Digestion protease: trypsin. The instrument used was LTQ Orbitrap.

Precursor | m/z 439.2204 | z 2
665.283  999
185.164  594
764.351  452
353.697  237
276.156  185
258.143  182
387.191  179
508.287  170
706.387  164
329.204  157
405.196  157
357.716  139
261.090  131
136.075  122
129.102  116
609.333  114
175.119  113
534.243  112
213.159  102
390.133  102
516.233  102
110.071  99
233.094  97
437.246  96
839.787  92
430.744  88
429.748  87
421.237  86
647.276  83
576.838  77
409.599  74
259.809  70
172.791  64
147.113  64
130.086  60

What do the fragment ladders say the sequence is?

The precursor ion at m/z 439.2204 carries charge 2+, so its neutral mass is 876.426 Da.

y ladder from the C-terminus, baseline water + proton = 19.018:
y1 147.113: +128.095 = K
y2 276.156: +129.043 = E
y3 405.196: +129.040 = E
y4 534.243: +129.047 = E
y5 665.283: +131.040 = M
y6 764.351: +99.068 = V
Last y ion to MH+: 113.08 = L/I

The peptide IVMEEEK is the match, with a theoretical mass of 876.426 Da. The ladders do not distinguish L from I.

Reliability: very strong, 99%
Fragment assignments: 129.102 y1-H2O; 130.086 y1-NH3; 147.113 y1; 185.164 a2; 213.159 b2; 233.094 internal-ME-CO; 258.143 y2-H2O; 261.090 internal-ME; 276.156 y2; 387.191 y3-H2O; 390.133 internal-MEE; 405.196 y3; 516.233 y4-H2O; 534.243 y4; 647.276 y5-H2O; 665.283 y5; 764.351 y6